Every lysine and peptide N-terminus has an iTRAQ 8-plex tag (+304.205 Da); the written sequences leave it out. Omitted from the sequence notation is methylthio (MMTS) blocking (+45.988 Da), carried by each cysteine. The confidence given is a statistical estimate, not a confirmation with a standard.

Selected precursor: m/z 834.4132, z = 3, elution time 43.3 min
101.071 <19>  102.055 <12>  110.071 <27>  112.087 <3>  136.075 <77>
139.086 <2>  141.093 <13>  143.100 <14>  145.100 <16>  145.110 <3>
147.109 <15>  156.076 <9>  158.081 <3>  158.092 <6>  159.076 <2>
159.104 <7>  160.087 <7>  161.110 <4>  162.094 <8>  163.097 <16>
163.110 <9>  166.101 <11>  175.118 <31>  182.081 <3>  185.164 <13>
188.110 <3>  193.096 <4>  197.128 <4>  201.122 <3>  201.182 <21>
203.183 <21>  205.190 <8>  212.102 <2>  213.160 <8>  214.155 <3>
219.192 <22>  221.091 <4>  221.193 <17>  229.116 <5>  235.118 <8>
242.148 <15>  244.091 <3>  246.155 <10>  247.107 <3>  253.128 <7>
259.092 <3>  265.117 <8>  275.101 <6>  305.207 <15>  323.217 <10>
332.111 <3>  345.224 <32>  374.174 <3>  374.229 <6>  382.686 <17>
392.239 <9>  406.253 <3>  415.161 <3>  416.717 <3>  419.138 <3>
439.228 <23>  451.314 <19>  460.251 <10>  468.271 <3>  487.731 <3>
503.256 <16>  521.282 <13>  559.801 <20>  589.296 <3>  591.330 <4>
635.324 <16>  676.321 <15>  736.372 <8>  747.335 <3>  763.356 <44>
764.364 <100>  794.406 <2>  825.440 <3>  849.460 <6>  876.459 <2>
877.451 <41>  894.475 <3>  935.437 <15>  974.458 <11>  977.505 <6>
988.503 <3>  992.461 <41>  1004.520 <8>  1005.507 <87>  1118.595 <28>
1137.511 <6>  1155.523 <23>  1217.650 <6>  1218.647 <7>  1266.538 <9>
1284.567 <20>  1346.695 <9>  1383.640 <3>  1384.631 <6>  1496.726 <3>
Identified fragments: [(175.118, "y1"), (246.155, "y2"), (345.224, "y3"), (460.251, "y4"), (589.296, "y5"), (676.321, "y6"), (763.356, "y7"), (935.437, "y9"), (992.461, "y10"), (1155.523, "y11"), (1284.567, "y12"), (1383.640, "y13"), (1496.726, "y14"), (392.239, "b1"), (521.282, "b2"), (635.324, "b3"), (764.364, "b4"), (877.451, "b5"), (1005.507, "b6"), (1118.595, "b7"), (1217.650, "b8"), (1346.695, "b9"), (158.092, "y1-NH3"), (974.458, "y10-H2O"), (487.731, "y10-H2O^2"), (1137.511, "y11-H2O"), (1266.538, "y12-H2O"), (747.335, "b4-NH3"), (988.503, "b6-NH3"), (736.372, "a4"), (849.460, "a5"), (159.076, "int(GT)"), (185.164, "int(LV-CO)"), (193.096, "int(YG-CO)"), (201.122, "int(VE-CO)"), (213.160, "int(LV)"), (214.155, "int(LQ-CO)"), (221.091, "int(YG)"), (229.116, "int(VE)"), (242.148, "int(LQ)"), (244.091, "int(EN)"), (419.138, "int(SSED)"), (101.071, "imm. Q"), (102.055, "imm. E"), (112.087, "imm. R-NH3"), (136.075, "imm. Y"), (1218.647, "b8 13C")]
Call: SENELQLVEYGTASSEDVAR
Match confidence: 0.99
Modified residues: only the fixed ones; Elemental formula: C98[13C]7H169N28[15N]O41; Mass error: -2.3 ppm; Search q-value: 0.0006; Observed mass: 2500.218 Da; Order taken from the database: T12-A13

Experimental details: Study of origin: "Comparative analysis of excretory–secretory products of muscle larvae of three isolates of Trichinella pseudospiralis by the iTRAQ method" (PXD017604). The sample under study is from Trichinella pseudospiralis. Sample details: material: excretory-secretory products of muscle larvae; time: muscle larva stage; isolates mixed: USA, Australia, Russia (2 channels each). The sample was digested using trypsin. The instrument was Q Exactive.